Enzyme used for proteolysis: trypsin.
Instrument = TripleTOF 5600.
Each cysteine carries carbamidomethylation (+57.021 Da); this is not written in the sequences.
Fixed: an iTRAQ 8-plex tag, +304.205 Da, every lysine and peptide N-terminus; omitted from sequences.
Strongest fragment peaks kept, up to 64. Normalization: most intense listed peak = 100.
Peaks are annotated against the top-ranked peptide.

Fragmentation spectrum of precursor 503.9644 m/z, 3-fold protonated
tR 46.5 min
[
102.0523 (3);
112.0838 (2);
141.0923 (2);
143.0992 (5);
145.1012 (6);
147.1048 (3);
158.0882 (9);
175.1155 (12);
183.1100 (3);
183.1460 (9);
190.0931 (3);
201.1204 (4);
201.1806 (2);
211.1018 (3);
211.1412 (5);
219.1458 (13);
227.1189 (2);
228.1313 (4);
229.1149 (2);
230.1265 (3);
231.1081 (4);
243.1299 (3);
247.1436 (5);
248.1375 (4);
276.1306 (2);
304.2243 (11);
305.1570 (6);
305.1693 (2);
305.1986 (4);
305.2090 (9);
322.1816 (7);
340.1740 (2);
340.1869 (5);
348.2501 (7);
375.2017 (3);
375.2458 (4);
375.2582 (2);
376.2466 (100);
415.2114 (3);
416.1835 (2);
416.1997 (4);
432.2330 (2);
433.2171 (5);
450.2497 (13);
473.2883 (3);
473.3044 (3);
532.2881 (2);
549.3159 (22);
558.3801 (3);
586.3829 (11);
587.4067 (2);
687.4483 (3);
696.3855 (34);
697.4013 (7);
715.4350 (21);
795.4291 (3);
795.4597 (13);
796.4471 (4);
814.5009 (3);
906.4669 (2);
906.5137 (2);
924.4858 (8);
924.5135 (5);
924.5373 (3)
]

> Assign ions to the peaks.
* 175.1155 = y1+ +R
* 322.1816 = y2+ +F
* 450.2497 = y3+ +Q
* 549.3159 = y4+ +V
* 696.3855 = y5+ +F
* 795.4597 = y6+ +V
* 924.4858 = y7+ +E
* 376.2466 = b1+ +A
* 473.3044 = b2+ +P
* 586.3829 = b3+ +L
* 715.4350 = b4+ +E
* 814.5009 = b5+ +V
* 305.1570 = y2-NH3+
* 433.2171 = y3-NH3+
* 532.2881 = y4-NH3+
* 340.1869 = y5-NH3++
* 906.4669 = y7-H2O+
* 348.2501 = a1+
* 247.1436 = VF internal
* 375.2017 = FVQ internal

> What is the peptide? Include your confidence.
APLEVFVQFR
Estimated confidence: 0.99

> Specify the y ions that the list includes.
y1, y2, y3, y4, y5, y6 and y7.

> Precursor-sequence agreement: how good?
The deviation from the calculated m/z of 503.9625 is +3.7 ppm.

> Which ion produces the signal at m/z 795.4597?
Peak at m/z 795.4597, assigned y6+: the last 6 residues (VFVQFR), charge 1+.

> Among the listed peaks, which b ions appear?
b1, b2, b3, b4 and b5.